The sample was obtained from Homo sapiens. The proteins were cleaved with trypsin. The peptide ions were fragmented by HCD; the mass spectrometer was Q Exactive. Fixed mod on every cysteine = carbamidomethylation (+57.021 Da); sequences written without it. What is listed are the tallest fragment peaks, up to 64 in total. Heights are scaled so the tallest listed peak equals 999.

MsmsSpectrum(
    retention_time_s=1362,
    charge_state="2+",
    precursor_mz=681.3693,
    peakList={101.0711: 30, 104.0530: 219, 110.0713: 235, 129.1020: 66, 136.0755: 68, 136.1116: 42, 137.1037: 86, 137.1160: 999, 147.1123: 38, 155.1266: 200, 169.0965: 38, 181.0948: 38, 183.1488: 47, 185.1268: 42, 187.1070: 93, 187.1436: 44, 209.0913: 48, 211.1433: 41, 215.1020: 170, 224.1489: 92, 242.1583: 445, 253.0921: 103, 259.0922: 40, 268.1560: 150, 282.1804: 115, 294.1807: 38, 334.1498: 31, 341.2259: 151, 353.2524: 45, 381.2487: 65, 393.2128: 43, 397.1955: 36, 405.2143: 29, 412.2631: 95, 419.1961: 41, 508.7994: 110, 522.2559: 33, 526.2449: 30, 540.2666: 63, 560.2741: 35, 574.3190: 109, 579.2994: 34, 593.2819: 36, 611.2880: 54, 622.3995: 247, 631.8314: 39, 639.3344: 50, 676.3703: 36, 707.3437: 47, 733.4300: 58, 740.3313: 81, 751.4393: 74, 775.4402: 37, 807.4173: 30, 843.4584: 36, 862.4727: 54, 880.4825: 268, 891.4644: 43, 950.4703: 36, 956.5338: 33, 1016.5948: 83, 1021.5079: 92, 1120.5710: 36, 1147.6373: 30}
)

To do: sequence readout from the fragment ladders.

Since the precursor at m/z 681.3693 has charge 2+, its neutral mass is 1360.724 Da.

y series | from C-terminus | start H2O + H+ (19.018):
y1 155.1266: +136.1088 = K(+8.01)
y2 242.1583: +87.0317 = S
y3 341.2259: +99.0676 = V
y4 412.2631: +71.0372 = A
y6 622.3995: +210.1364 = maybe L/I + P; order not shown
y7 751.4393: +129.0398 = E
y8 880.4825: +129.0432 = E
y9 1016.5948: +136.1123 = K(+8.01)
y10 1147.6373: +131.0425 = M
From the last y ion to the whole peptide (MH+): 214.09 = maybe D + V; order not shown

With a proton (1.007) as the starting point, the b ladder from the N-terminus reads:
b2 215.1020: +214.0947 = maybe D + V; order not shown
b ion 611.2880: +396.1860 = unidentified residues
b ion 740.3313: +129.0433 = E
b ion 950.4703: +210.1390 = maybe L/I + P; order not shown
b ion 1021.5079: +71.0376 = A
b ion 1120.5710: +99.0631 = V
How far from the last b ion to MH+ minus water? 223.15 = unidentified residues

Combined: [gap 214.0947]MK(+8.01)EE[gap 210.1390]AVSK(+8.01). These steps give only the mass of each gap.

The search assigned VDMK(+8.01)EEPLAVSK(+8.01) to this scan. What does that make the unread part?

VD weighs 214.095, for the gap of 214.0947.
PL weighs 210.137, for the gap of 210.1390.
Its calculated mass is 1360.724 Da, and the precursor gives 1360.724.

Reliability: 0.99
Fragment ions: 104.0530 immonium M | 137.1160 y1-H2O | 155.1266 y1 | 183.1488 internal-PL-CO | 185.1268 internal-LA | 187.1070 a2 | 211.1433 internal-PL | 215.1020 b2 | 224.1489 y2-H2O | 242.1583 y2 | 259.0922 internal-EE | 268.1560 internal-MK(+8.01) | 282.1804 internal-PLA | 341.2259 y3 | 381.2487 internal-PLAV | 397.1955 internal-MK(+8.01)E | 412.2631 y4 | 419.1961 b7^2 | 508.7994 y9^2 | 574.3190 y10^2 | 593.2819 b5-H2O | 611.2880 b5 | 622.3995 y6 | 631.8314 y11^2 | 733.4300 y7-H2O | 740.3313 b6 | 751.4393 y7 | 862.4727 y8-H2O | 880.4825 y8 | 950.4703 b8 | 1016.5948 y9 | 1021.5079 b9 | 1120.5710 b10 | 1147.6373 y10